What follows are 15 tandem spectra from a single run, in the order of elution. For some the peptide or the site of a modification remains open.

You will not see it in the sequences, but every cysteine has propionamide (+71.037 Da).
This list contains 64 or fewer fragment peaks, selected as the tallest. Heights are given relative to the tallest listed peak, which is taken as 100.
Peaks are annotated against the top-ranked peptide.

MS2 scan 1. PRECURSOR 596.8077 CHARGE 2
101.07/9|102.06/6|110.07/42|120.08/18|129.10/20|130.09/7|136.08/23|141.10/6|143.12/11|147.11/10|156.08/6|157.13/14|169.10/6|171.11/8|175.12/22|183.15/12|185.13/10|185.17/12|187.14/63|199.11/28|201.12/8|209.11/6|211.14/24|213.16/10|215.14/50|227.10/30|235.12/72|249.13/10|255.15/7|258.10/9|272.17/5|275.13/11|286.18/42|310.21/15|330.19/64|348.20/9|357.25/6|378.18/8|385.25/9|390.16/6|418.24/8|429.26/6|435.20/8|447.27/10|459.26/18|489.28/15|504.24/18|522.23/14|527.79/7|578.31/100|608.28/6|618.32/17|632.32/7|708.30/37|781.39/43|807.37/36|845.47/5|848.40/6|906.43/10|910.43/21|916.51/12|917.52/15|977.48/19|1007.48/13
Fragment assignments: 147.11 = y1; 378.18 = y3; 435.20 = y4; 522.23 = y5; 708.30 = y7; 807.37 = y8; 906.43 = y9; 977.48 = y10; 215.14 = b2; 286.18 = b3; 385.25 = b4; 129.10 = y1-H2O; 130.09 = y1-NH3; 187.14 = a2; 357.25 = a4; 102.06 = E immonium
Interpretation: TLAVVGESGCGK as its M+1 isotope, probability 0.99
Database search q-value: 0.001
Residues the ladder does not order: T1-L2, G6-E7, C10-G11

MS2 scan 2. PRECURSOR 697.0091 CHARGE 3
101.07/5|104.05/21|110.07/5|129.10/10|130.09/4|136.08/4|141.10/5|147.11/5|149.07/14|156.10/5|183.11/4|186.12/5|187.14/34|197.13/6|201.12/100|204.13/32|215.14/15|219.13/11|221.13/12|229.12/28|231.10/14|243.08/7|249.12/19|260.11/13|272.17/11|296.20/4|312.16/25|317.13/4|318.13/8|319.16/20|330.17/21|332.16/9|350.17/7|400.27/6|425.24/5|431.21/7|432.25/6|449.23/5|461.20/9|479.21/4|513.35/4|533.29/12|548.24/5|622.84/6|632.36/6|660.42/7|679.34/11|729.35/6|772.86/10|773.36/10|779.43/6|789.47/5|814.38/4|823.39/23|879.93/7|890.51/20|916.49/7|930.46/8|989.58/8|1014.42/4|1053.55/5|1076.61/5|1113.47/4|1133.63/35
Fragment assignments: 147.11 = y1; 204.13 = y2; 319.16 = y3; 432.25 = y4; 533.29 = y5; 632.36 = y6; 779.43 = y7; 916.49 = y8; 1053.55 = y9; 729.35 = y12++; 772.86 = y13++; 823.39 = y14++; 879.93 = y15++; 930.46 = y16++; 229.12 = b2; 330.17 = b3; 129.10 = y1-H2O; 130.09 = y1-NH3; 186.12 = y2-H2O; 814.38 = y14-H2O++; 312.16 = b3-H2O; 425.24 = b4-H2O; 201.12 = a2; 187.14 = internal IT-CO; 197.13 = internal IT-H2O; 215.14 = internal IT; 110.07 = H immonium; 773.36 = y13++ 13C
Interpretation: DITLTSTCEHHFVTIDGK as its M+1 isotope, probability 0.99
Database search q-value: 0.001
Residues the ladder does not order: D1-I2, T7-E9

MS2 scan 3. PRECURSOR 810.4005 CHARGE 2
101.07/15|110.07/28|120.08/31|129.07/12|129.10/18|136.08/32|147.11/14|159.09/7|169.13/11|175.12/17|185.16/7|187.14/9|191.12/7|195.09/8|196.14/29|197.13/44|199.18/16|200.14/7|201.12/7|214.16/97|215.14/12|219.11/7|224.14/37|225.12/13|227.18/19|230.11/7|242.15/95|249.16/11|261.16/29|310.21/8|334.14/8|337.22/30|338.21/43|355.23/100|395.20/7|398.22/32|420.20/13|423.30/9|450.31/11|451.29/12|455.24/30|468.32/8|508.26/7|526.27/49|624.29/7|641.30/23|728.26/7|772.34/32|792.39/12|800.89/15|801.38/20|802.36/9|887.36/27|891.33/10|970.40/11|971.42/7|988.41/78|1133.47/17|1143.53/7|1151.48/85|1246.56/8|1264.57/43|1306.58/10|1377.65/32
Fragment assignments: 147.11 = y1; 261.16 = y3; 398.22 = y4; 455.24 = y5; 526.27 = y6; 641.30 = y7; 772.34 = y8; 887.36 = y9; 988.41 = y10; 1151.48 = y11; 1264.57 = y12; 1377.65 = y13; 242.15 = b2; 355.23 = b3; 468.32 = b4; 129.10 = y1-H2O; 970.40 = y10-H2O; 1133.47 = y11-H2O; 1246.56 = y12-H2O; 224.14 = b2-H2O; 225.12 = b2-NH3; 337.22 = b3-H2O; 338.21 = b3-NH3; 450.31 = b4-H2O; 451.29 = b4-NH3; 101.07 = a1; 214.16 = a2; 800.89 = parent-H2O++; 801.38 = parent-NH3++; 129.07 = internal AG; 195.09 = internal GH; 199.18 = internal LL-CO; 227.18 = internal LL; 110.07 = H immonium; 136.08 = Y immonium
Interpretation: QLLLYTDMDAGHGGK as its M+1 isotope, probability 0.99
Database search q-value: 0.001
Residues the ladder does not order: Q1-L2

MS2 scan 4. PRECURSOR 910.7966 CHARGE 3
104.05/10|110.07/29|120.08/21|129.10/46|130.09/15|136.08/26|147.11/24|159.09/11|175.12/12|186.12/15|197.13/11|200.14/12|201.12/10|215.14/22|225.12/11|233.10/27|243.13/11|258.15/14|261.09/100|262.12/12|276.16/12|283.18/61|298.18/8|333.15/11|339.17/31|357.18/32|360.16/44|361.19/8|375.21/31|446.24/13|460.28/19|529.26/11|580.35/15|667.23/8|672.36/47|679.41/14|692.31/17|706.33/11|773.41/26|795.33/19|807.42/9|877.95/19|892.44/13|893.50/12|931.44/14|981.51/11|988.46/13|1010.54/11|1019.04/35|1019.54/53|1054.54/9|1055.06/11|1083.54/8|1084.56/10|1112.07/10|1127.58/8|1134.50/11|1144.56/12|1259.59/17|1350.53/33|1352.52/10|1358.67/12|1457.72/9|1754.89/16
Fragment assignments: 147.11 = y1; 276.16 = y2; 460.28 = y4; 672.36 = y6; 773.41 = y7; 981.51 = y9; 1144.56 = y10; 1259.59 = y11; 1358.67 = y12; 1457.72 = y13; 1754.89 = y16; 877.95 = y16++; 1019.04 = y19++; 1054.54 = y20++; 261.09 = b2; 360.16 = b3; 692.31 = b6; 129.10 = y1-H2O; 130.09 = y1-NH3; 258.15 = y2-H2O; 892.44 = y8-H2O; 1010.54 = y19-NH3++; 233.10 = a2; 186.12 = internal GK; 201.12 = internal TV; 215.14 = internal LE-CO; 225.12 = internal LE-H2O; 243.13 = internal LE; 262.12 = internal FN; 283.18 = internal PGK; 298.18 = internal PTV; 333.15 = internal FNA; 361.19 = internal VFN; 580.35 = internal PGKPTV; 104.05 = M immonium; 110.07 = H immonium; 120.08 = F immonium; 136.08 = Y immonium; 1019.54 = y19++ 13C
Interpretation: MEVFNAPGKPTVVVDYAHTPDALEK as its M+2 isotope, probability 0.98
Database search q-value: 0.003
Residues the ladder does not order: M1-E2, F4-N5, P7-K9, P10-V12, A17-H18, P20-D21, A22-L23

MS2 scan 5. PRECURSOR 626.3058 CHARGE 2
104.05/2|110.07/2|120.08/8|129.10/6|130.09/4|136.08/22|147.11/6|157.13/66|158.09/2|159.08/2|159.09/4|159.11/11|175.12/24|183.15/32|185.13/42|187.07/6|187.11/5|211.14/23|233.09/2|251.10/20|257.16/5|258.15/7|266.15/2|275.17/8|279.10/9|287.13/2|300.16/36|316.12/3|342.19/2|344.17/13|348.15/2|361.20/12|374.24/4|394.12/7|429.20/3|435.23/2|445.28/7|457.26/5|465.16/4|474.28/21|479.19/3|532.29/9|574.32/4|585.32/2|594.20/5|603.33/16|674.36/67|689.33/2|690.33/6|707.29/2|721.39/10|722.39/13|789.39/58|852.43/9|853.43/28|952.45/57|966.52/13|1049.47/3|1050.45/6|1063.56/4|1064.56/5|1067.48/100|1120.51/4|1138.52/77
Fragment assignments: 175.12 = y1; 361.20 = y2; 474.28 = y3; 603.33 = y4; 674.36 = y5; 789.39 = y6; 952.45 = y7; 1067.48 = y8; 1138.52 = y9; 185.13 = b2; 300.16 = b3; 158.09 = y1-NH3; 344.17 = y2-NH3; 457.26 = y3-NH3; 585.32 = y4-H2O; 1049.47 = y8-H2O; 1050.45 = y8-NH3; 1120.51 = y9-H2O; 157.13 = a2; 159.08 = internal AD-CO; 187.07 = internal AD; 316.12 = internal DAE; 394.12 = internal DYD; 465.16 = internal ADYD; 136.08 = Y immonium; 159.09 = W immonium
Interpretation: IADYDAELWR, probability 0.99
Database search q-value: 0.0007
Residues the ladder does not order: none

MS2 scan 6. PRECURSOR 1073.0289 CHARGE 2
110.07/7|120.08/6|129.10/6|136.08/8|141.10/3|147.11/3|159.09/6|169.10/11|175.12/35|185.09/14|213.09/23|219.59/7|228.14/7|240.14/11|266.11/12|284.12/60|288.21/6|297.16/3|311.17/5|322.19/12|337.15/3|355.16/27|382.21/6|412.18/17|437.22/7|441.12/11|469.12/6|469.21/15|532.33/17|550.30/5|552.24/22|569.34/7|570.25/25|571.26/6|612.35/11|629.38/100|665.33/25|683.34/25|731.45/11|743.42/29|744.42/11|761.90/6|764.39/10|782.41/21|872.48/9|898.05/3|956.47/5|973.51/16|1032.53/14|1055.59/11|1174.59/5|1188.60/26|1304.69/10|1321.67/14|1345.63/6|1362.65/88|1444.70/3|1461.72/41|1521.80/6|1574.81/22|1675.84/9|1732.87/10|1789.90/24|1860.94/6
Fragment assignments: 175.12 = y1; 322.19 = y2; 532.33 = y4; 629.38 = y5; 743.42 = y6; 872.48 = y7; 973.51 = y8; 1188.60 = y10; 1362.65 = y11; 1461.72 = y12; 1574.81 = y13; 1675.84 = y14; 1732.87 = y15; 1789.90 = y16; 1860.94 = y17; 213.09 = b2; 284.12 = b3; 355.16 = b4; 412.18 = b5; 469.21 = b6; 570.25 = b7; 683.34 = b8; 782.41 = b9; 612.35 = y5-NH3; 1345.63 = y11-NH3; 1444.70 = y12-NH3; 266.11 = b3-H2O; 337.15 = b4-H2O; 552.24 = b7-H2O; 665.33 = b8-H2O; 764.39 = b9-H2O; 185.09 = a2; 141.10 = internal PA-CO; 169.10 = internal PA; 240.14 = internal PAA; 297.16 = internal PAAG; 120.08 = F immonium
Interpretation: DPAAGGTLVCNTTENPPLFR as its M+1 isotope, probability 0.99
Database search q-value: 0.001
Residues the ladder does not order: D1-P2, N11-T12, P17-L18

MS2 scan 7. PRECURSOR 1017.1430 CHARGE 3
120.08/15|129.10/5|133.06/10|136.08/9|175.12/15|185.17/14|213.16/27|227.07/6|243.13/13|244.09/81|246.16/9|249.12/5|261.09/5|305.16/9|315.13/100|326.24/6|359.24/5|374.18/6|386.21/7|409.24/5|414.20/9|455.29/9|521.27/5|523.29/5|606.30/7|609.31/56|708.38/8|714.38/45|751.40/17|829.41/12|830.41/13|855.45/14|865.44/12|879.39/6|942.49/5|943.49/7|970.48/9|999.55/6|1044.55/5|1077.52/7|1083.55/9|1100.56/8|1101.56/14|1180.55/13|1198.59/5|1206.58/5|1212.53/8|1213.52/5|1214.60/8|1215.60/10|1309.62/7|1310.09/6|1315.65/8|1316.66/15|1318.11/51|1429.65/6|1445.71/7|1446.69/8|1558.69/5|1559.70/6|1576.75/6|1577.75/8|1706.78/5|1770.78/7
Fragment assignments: 175.12 = y1; 246.16 = y2; 609.31 = y5; 305.16 = y5++; 708.38 = y6; 855.45 = y7; 970.48 = y8; 1083.55 = y9; 1198.59 = y10; 1429.65 = y12; 1558.69 = y13; 1770.78 = y15; 1318.11 = y23++; 244.09 = b2; 315.13 = b3; 414.20 = b4; 227.07 = b2-NH3; 386.21 = a4; 409.24 = internal PPTI; 523.29 = internal PPTIN; 120.08 = F immonium; 1559.70 = y13 13C
Interpretation: DQAVPPTINLDNPDEGCDLDFVPHEAR as its M+1 isotope, probability 0.99
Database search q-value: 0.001
Residues the ladder does not order: D1-Q2, P5-N12, P13-D14, G16-C17, P23-E25

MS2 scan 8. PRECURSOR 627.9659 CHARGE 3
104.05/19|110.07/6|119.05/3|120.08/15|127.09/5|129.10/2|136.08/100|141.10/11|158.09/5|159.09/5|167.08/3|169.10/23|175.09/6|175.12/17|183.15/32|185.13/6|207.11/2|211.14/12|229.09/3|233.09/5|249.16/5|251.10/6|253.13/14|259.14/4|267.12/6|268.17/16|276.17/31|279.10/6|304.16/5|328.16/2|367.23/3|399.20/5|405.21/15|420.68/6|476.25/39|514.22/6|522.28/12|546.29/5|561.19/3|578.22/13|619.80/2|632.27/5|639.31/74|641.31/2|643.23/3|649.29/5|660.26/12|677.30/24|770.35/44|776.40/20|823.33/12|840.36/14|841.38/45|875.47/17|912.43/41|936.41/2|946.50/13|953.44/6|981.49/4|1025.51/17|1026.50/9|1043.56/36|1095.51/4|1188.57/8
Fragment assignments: 175.12 = y1; 276.17 = y2; 405.21 = y3; 476.25 = y4; 639.31 = y5; 770.35 = y6; 841.38 = y7; 912.43 = y8; 1025.51 = y9; 1188.57 = y10; 279.10 = b2; 158.09 = y1-NH3; 259.14 = y2-NH3; 251.10 = a2; 185.13 = internal LA; 104.05 = M immonium; 136.08 = Y immonium
Interpretation: YDANQVYLAAMYAETR as its M+3 isotope, probability 0.98
Residues the ladder does not order: Y1-D2, A3-V6

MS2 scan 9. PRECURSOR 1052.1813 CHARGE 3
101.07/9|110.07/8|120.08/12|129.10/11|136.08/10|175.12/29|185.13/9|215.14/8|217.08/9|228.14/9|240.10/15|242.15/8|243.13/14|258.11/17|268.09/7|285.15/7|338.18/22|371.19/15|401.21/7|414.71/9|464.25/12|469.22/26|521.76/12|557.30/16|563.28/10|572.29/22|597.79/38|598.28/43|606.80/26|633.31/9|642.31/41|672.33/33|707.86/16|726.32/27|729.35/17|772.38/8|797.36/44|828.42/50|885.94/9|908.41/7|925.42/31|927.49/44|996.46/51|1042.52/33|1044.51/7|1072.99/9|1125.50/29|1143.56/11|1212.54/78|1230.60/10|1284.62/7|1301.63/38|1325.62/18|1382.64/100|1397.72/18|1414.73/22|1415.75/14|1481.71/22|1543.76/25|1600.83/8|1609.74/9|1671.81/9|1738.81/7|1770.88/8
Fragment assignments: 175.12 = y1; 338.18 = y2; 469.22 = y3; 726.32 = y5; 797.36 = y6; 925.42 = y7; 996.46 = y8; 1125.50 = y9; 1212.54 = y10; 1325.62 = y11; 1382.64 = y12; 1481.71 = y13; 1738.81 = y15; 557.30 = b5; 672.33 = b6; 729.35 = b7; 828.42 = b8; 414.71 = b8++; 927.49 = b9; 464.25 = b9++; 1042.52 = b10; 521.76 = b10++; 1143.56 = b11; 572.29 = b11++; 1230.60 = b12; 1301.63 = b13; 1414.73 = b14; 707.86 = b14++; 1543.76 = b15; 772.38 = b15++; 1671.81 = b16; 1770.88 = b17; 885.94 = b17++; 563.28 = b11-H2O++; 606.80 = b12-H2O++; 1284.62 = b13-NH3; 642.31 = b13-H2O++; 185.13 = internal AL; 215.14 = internal LE-CO; 217.08 = internal DT; 228.14 = internal QV; 240.10 = internal EQ-H2O; 243.13 = internal LE; 258.11 = internal EQ; 285.15 = internal QVG; 371.19 = internal LEQ; 101.07 = Q immonium; 136.08 = Y immonium
Interpretation: RAETVDGVVDTSALEQVGLSEAQAQEMYR as its M+2 isotope, probability 0.99
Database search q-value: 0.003
Residues the ladder does not order: R1-V5, Q25-E26

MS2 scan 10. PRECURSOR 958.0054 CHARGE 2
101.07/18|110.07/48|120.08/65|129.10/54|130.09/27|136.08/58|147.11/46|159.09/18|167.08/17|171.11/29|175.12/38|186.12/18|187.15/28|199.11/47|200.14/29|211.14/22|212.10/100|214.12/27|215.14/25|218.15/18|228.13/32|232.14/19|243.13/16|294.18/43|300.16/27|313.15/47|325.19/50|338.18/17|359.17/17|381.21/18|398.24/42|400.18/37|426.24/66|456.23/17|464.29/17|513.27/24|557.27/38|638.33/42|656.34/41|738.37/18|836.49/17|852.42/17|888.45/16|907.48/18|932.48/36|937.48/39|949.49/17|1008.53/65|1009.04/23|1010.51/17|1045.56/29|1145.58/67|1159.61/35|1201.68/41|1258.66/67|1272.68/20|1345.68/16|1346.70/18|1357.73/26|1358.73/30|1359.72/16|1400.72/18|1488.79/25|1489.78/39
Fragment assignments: 147.11 = y1; 294.18 = y2; 464.29 = y4; 638.33 = y5; 937.48 = y8; 1008.53 = y9; 1145.58 = y10; 1258.66 = y11; 1357.73 = y12; 199.11 = b2; 313.15 = b3; 426.24 = b4; 557.27 = b5; 656.34 = b6; 129.10 = y1-H2O; 130.09 = y1-NH3; 171.11 = a2; 398.24 = a4; 200.14 = internal NI-CO; 212.10 = internal PN; 215.14 = internal LE-CO; 228.13 = internal NI; 243.13 = internal LE; 300.16 = internal GLE; 325.19 = internal PNI; 456.23 = internal PNIM; 110.07 = H immonium; 120.08 = F immonium; 1358.73 = y12 13C
Interpretation: TPNIMVIHAGLECGLFK as its M+1 isotope, probability 0.99
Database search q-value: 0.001
Residues the ladder does not order: T1-P2, G10-E12, G14-L15

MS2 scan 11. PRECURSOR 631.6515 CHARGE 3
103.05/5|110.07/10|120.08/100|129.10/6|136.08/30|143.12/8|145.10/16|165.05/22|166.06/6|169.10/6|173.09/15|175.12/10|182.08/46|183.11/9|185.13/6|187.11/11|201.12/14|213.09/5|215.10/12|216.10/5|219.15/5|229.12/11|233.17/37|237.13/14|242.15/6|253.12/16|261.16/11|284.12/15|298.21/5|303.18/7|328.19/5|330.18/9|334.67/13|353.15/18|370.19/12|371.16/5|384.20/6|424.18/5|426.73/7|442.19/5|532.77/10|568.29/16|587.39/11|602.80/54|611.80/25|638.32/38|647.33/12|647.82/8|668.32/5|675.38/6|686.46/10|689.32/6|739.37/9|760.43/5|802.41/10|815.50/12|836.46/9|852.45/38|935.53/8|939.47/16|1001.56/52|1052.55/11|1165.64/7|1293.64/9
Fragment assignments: 182.08 = y1; 253.12 = y2; 237.13 = b2; 384.20 = b3; 668.32 = b5; 334.67 = b5++; 739.37 = b6; 370.19 = b6++; 852.45 = b7; 426.73 = b7++; 532.77 = b9++; 568.29 = b10++; 611.80 = b11++; 1293.64 = b12; 647.33 = b12++; 602.80 = b11-H2O++; 638.32 = b12-H2O++; 145.10 = internal TA-CO; 173.09 = internal TA; 183.11 = internal VT-H2O; 185.13 = internal AL; 201.12 = internal VT; 213.09 = internal PD; 284.12 = internal PDA; 371.16 = internal PDAS; 442.19 = internal PDASA; 110.07 = H immonium; 120.08 = F immonium; 136.08 = Y immonium
Interpretation: VHFFHALPDASAFVTAY, probability 0.99
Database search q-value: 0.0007
Residues the ladder does not order: V1-H2, F4-H5, P8-D9, F13-T15

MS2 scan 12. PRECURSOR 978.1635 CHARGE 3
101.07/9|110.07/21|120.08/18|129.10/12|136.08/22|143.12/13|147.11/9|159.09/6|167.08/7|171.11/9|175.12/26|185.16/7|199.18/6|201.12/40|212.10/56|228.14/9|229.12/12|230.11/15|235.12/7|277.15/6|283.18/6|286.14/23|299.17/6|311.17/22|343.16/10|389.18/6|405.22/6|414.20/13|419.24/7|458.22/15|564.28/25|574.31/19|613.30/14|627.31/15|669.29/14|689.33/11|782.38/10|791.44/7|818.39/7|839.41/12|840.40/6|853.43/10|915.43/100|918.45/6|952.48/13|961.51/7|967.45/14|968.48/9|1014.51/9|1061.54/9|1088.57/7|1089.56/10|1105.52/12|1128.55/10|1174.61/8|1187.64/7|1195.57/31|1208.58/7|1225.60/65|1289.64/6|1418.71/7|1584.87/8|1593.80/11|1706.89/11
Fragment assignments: 175.12 = y1; 574.31 = y4; 689.33 = y5; 818.39 = y6; 915.43 = y7; 458.22 = y7++; 1014.51 = y8; 1128.55 = y9; 1225.60 = y10; 613.30 = y10++; 171.11 = b2; 286.14 = b3; 1088.57 = b10; 1187.64 = b11; 1593.80 = b14; 1706.89 = b15; 1208.58 = y10-NH3; 143.12 = a2; 201.12 = internal LD-CO; 212.10 = internal PN; 229.12 = internal LD; 235.12 = internal PH; 311.17 = internal PNV; 101.07 = Q immonium; 110.07 = H immonium; 136.08 = Y immonium
Interpretation: GLDIDQLPHVVNYELPNVPEDYVHR as its M+1 isotope, probability 0.99
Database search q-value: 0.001
Residues the ladder does not order: G1-L2, I4-V10, N12-E14, Y22-H24

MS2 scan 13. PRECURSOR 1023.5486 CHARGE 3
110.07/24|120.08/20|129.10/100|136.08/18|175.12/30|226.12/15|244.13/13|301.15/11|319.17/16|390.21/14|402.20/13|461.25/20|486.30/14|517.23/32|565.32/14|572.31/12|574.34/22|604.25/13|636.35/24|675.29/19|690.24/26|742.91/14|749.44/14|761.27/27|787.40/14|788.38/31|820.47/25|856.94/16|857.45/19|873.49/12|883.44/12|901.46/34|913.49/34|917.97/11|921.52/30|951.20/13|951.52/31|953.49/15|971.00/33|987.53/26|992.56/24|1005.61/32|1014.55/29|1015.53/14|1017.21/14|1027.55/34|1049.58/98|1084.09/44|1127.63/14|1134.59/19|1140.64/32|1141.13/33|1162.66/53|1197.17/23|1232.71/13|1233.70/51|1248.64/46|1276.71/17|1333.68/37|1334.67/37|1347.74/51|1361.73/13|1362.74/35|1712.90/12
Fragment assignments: 175.12 = y1; 565.32 = y4; 636.35 = y5; 749.44 = y6; 820.47 = y7; 921.52 = y8; 992.56 = y9; 1049.58 = y10; 1162.66 = y11; 1233.70 = y12; 1347.74 = y13; 742.91 = y14++; 1712.90 = y17; 856.94 = y17++; 913.49 = y18++; 971.00 = y19++; 1027.55 = y20++; 1084.09 = y21++; 1140.64 = y22++; 1197.17 = y23++; 1232.71 = y24++; 951.20 = y28+++; 402.20 = b4; 517.23 = b5; 604.25 = b6; 675.29 = b7; 788.38 = b8; 901.46 = b9; 1014.55 = b10; 1127.63 = b11; 917.97 = b18++; 953.49 = b19++; 883.44 = b9-H2O; 1017.21 = parent-H2O+++; 244.13 = internal DK; 301.15 = internal DKG; 110.07 = H immonium; 136.08 = Y immonium; 857.45 = y17++ 13C; 951.52 = y28+++ 13C
Interpretation: TDKGDSALLLIDLGNGHNALGATALAQVYR as its M+1 isotope, probability 0.99
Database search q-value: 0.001
Residues the ladder does not order: T1-D2, K3-G4, G14-G16, Q27-Y29

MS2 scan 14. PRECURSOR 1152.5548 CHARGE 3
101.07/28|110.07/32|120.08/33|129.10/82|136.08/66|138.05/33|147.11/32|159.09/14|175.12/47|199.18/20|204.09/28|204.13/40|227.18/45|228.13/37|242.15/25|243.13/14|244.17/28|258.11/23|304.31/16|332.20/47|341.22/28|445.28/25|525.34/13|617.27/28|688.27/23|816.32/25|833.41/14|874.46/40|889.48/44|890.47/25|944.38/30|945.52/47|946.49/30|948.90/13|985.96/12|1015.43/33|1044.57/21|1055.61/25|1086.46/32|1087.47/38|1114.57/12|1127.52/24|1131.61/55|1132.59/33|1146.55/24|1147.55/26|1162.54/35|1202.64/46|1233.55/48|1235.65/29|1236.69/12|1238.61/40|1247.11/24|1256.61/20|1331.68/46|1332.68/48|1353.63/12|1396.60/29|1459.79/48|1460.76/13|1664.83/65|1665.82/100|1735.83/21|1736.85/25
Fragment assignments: 147.11 = y1; 204.13 = y2; 332.20 = y3; 445.28 = y4; 874.46 = y8; 1044.57 = y10; 1131.61 = y11; 1202.64 = y12; 1331.68 = y13; 1459.79 = y14; 688.27 = b6; 816.32 = b7; 944.38 = b8; 1015.43 = b9; 1086.46 = b10; 1233.55 = b11; 617.27 = b11++; 1396.60 = b12; 948.90 = b16++; 1162.54 = b20++; 129.10 = y1-H2O; 1114.57 = y11-NH3; 1247.11 = y23-H2O++; 1146.55 = parent-NH3+++; 242.15 = internal QL; 243.13 = internal IE; 258.11 = internal EQ; 101.07 = Q immonium; 110.07 = H immonium; 120.08 = F immonium; 136.08 = Y immonium; 1087.47 = b10 13C; 1332.68 = y13 13C
Interpretation: YGENSHQQAAFYIEEEVKEASVATAEQLQGK as its M+1 isotope, probability 0.99
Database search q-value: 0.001
Residues the ladder does not order: Y1-H6, I13-E16, V22-A23, T24-Q27

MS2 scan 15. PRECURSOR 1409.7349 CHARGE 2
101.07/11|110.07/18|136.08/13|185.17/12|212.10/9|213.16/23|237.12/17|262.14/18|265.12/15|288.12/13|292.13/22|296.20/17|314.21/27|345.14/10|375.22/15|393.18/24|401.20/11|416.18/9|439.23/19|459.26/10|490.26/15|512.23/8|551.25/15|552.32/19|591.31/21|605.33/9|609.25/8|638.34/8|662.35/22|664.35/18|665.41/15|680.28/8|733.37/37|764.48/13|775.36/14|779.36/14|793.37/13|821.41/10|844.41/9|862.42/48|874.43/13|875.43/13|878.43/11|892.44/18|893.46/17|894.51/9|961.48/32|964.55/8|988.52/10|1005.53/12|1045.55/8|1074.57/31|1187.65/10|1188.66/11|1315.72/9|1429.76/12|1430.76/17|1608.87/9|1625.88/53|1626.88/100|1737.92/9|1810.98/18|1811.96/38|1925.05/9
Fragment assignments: 262.14 = y2; 375.22 = y3; 490.26 = y4; 733.37 = y7; 862.42 = y8; 961.48 = y9; 1074.57 = y10; 1187.65 = y11; 1315.72 = y12; 1429.76 = y13; 1625.88 = y15; 213.16 = b2; 314.21 = b3; 605.33 = b5; 821.41 = b7; 892.44 = b8; 1005.53 = b9; 844.41 = y8-H2O; 296.20 = b3-H2O; 459.26 = b4-H2O; 874.43 = b8-H2O; 185.17 = a2; 237.12 = internal TY-CO; 265.12 = internal TY; 288.12 = internal TDA; 292.13 = internal YQ; 345.14 = internal QTD; 393.18 = internal TYQ; 401.20 = internal TDAL; 416.18 = internal QTDA; 439.23 = internal PVNQ; 101.07 = Q immonium; 136.08 = Y immonium; 875.43 = b8-H2O 13C; 1188.66 = y11 13C; 1430.76 = y13 13C; 1626.88 = y15 13C
Interpretation: LVTYQTDALGQ(+0.98)PVNQILVEAATDIDK as its M+2 isotope, probability 0.45; LVTYQTDALGQPVN(+0.98)QILVEAATDIDK as its M+2 isotope, probability 0.40

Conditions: Proteins were subjected to digestion with trypsin. Note that the instrument was Q Exactive.